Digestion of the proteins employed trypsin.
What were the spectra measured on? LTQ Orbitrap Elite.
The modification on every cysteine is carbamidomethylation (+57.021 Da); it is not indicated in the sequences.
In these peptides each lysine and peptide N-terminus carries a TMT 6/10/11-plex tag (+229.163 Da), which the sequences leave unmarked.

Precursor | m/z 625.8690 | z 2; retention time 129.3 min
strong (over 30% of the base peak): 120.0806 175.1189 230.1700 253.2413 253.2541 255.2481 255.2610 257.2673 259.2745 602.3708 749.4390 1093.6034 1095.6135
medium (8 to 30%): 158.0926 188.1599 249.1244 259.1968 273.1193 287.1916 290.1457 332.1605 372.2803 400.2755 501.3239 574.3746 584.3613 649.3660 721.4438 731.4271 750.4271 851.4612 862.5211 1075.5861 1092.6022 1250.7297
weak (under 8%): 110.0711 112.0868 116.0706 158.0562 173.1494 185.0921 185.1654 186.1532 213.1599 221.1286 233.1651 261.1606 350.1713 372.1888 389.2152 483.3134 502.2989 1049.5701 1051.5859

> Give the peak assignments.
175.1189 -> y1; 290.1457 -> y2; 389.2152 -> y3; 502.2989 -> y4; 649.3660 -> y5; 851.4612 -> y7; 287.1916 -> b1; 400.2755 -> b2; 501.3239 -> b3; 602.3708 -> b4; 749.4390 -> b5; 862.5211 -> b6; 158.0926 -> y1-NH3; 273.1193 -> y2-NH3; 372.1888 -> y3-NH3; 483.3134 -> b3-H2O; 584.3613 -> b4-H2O; 731.4271 -> b5-H2O; 259.1968 -> a1; 372.2803 -> a2; 574.3746 -> a4; 721.4438 -> a5; 1250.7297 -> precursor; 332.1605 -> int TTF-H2O; 350.1713 -> int TTF; 112.0868 -> imm R-NH3; 120.0806 -> imm F; 230.1700 -> cleaved tag

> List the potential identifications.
{"GITTFLVDR": "firm"}

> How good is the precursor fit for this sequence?
That is an error of +0.1 ppm, since the calculated m/z is 625.8689.

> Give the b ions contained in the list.
b1, b2, b3, b4, b5 and b6.

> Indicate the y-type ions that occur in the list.
y1, y2, y3, y4, y5 and y7.

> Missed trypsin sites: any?
No site was missed.